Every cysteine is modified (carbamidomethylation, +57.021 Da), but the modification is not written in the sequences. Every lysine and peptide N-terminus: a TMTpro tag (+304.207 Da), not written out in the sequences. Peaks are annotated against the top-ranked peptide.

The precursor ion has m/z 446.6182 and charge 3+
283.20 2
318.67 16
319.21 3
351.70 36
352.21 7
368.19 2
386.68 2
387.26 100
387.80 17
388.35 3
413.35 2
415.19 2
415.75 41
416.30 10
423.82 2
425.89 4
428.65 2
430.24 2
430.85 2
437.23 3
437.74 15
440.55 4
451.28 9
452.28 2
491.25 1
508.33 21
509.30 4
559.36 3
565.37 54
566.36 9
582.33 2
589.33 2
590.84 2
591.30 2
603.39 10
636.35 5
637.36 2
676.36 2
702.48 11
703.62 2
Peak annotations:
283.20,y3 2+
318.67,y4 2+
351.70,b4 2+
387.26,b5 2+
415.75,b6 2+
451.28,y1
452.28,y1 isotope
508.33,y2
509.30,y2 isotope
565.37,y3
566.36,y3 isotope
603.39,b3
636.35,y4
637.36,y4 isotope
702.48,b4
703.62,b4 isotope
Interpretation: IGQVAGGK
Posterior probability: 99%
Formula: C47[13C]14H106N12[15N]4O16
Calculated monoisotopic mass: 1336.8324 Da
Precursor error: +0.3 ppm
Share of listed intensity explained: 78%
Backbone bonds with an ion: 5 of 7
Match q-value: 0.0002
Protein match: Alpha-1,2-mannosidase (KY5_6162c, A0A291QH95)
Position in protein: 343-350
Stretches of unproven order: I1-Q3

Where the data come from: Source species: Streptomyces formicae. The sample: material: whole-cell biomass; medium: SFM agar; time: 5 days growth. Proteins were subjected to digestion with trypsin. Instrument and fragmentation method: Orbitrap Eclipse, CID. Fragment m/z values are accurate only to about 0.5.